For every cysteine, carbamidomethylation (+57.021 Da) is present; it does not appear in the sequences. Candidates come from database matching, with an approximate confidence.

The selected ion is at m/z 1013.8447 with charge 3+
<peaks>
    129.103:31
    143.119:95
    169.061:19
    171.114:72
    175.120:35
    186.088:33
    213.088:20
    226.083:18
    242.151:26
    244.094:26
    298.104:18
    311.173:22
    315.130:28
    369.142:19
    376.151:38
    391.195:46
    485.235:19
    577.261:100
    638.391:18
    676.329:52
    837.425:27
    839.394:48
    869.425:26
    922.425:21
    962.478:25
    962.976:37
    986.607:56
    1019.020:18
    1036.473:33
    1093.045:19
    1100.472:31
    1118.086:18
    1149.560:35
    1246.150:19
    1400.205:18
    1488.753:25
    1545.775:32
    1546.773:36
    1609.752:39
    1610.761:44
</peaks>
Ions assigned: {"577.26": "y5", "143.12": "a2", "171.11": "b2", "676.33": "y6", "839.39": "y7", "391.20": "y3", "1610.76": "y14 13C", "1609.75": "y14", "962.98": "y17++ 13C", "1149.56": "y20++", "175.12": "y1", "1036.47": "y9-CH4SO", "186.09": "int AN", "1100.47": "y9", "315.13": "int ANE", "837.43": "y15-CH4SO++", "242.15": "b3", "869.43": "y15++", "244.09": "int NE", "962.48": "y17++", "922.43": "y8-CH4SO", "485.24": "b5", "1019.02": "y18++", "226.08": "int NE-H2O"}
Best candidate: AVANESGLNFISVKGPELLNM[+15.9949]YVGESER, very high
Chemical formula: C132H211N35O45S; Backbone bonds with an ion: 14 of 27; Taxon: Homo sapiens

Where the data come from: Sampled organism(s): Homo sapiens. Proteolytic enzyme: trypsin. The method of fragmentation was HCD.